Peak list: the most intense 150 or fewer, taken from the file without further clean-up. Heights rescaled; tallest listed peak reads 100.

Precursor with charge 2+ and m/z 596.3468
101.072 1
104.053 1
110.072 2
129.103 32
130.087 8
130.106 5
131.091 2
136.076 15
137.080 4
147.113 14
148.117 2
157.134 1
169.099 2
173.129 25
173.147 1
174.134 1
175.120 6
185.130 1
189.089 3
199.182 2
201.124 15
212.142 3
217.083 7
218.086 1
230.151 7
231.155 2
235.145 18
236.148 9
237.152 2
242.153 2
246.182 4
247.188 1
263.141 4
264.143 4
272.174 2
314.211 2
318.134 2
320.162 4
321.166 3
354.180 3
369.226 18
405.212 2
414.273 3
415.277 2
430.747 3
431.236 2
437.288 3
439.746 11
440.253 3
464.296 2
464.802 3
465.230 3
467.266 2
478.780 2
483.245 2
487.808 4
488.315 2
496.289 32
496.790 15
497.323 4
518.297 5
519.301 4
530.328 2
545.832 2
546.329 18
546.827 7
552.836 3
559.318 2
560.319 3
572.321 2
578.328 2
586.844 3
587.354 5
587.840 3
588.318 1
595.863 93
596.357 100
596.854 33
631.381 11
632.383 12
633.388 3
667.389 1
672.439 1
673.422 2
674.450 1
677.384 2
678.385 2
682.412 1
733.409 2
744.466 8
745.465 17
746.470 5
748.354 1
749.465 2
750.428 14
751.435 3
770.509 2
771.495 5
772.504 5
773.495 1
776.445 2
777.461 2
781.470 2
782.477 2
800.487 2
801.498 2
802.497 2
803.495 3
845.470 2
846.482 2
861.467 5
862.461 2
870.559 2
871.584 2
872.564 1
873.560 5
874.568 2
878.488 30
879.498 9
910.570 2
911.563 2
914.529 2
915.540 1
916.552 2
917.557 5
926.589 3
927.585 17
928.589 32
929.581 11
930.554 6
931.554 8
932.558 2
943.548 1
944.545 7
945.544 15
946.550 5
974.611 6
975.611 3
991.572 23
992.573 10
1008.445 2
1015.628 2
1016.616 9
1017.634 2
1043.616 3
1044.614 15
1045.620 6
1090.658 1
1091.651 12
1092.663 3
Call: SIIQD(-h2o)GVKPPR (confidence 0.85)
Chemical formula: C53H90N16O15
Backbone bonds with an ion: 8 of 10
Neutral mass: 1190.679 Da
Residues whose order the peaks leave open: D5-V7
Fragment ions:
101.07,imm. Q
173.13,a2
174.13,a2+i
175.12,y1
201.12,b2
272.17,y2
314.21,b3
369.23,y3
430.75,y8-H2O^2
431.24,y8-NH3^2
439.75,y8^2
496.29,y9^2
496.79,y9^2+i
497.32,y4
552.84,y10^2
587.84,precursor-NH3^2
750.43,y7
751.44,y7+i
861.47,y8-NH3
878.49,y8
879.50,y8+i
991.57,y9
992.57,y9+i

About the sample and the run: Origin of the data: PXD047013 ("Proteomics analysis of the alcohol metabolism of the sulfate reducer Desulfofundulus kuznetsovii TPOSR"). The sample under study is from Desulfofundulus sp. TPOSR. Sample details: strain: TPOSR (DSM 110707); genome: GCF_011393055.1; material: cells; treatment: lactate (20 mM) as electron donor; time: mid-exponential phase. The peptides come from proteins digested with trypsin. Spectra were recorded on Orbitrap Exploris 480 using HCD fragmentation.